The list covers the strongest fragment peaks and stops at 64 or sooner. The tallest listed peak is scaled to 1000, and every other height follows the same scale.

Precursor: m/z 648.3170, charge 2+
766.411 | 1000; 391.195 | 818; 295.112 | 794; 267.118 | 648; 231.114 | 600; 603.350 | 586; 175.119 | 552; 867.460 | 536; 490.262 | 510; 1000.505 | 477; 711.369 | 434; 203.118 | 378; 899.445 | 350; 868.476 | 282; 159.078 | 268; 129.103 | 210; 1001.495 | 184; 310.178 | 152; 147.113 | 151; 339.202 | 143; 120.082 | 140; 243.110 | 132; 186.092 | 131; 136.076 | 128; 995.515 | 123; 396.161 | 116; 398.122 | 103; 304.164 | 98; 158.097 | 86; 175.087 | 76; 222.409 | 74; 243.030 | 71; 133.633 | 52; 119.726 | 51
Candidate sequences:
1. DANQTYLVSER | 99%
Modifications: none; Chemical formula: C54H86N16O21; Mass error: +3.2 ppm; Protein: FAS-associated factor 2 (FAF2, Q96CS3); Position in protein: 267-277; Species: Homo sapiens; Residues whose order the peaks leave open: D1-N3
Identified fragments:
766.411 | 1000 (y_6); 391.195 | 818 (y_3); 295.112 | 794 (?); 267.118 | 648 (?); 231.114 | 600 (?); 603.350 | 586 (y_5); 175.119 | 552 (y_1); 867.460 | 536 (y_7); 490.262 | 510 (y_4); 1000.505 | 477 (?); 711.369 | 434 (?); 203.118 | 378 (?); 899.445 | 350 (?); 868.476 | 282 (?); 159.078 | 268 (a_2); 129.103 | 210 (?); 1001.495 | 184 (?); 310.178 | 152 (?); 147.113 | 151 (?); 339.202 | 143 (?); 120.082 | 140 (?); 243.110 | 132 (internal NQ); 186.092 | 131 (?); 136.076 | 128 (Imm-Y); 995.515 | 123 (y_8); 396.161 | 116 (?); 398.122 | 103 (?); 304.164 | 98 (y_2); 158.097 | 86 (?); 175.087 | 76 (?); 222.409 | 74 (?); 243.030 | 71 (?); 133.633 | 52 (?); 119.726 | 51 (?)

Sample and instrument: This sample is of Homo sapiens origin. Fragmentation by HCD.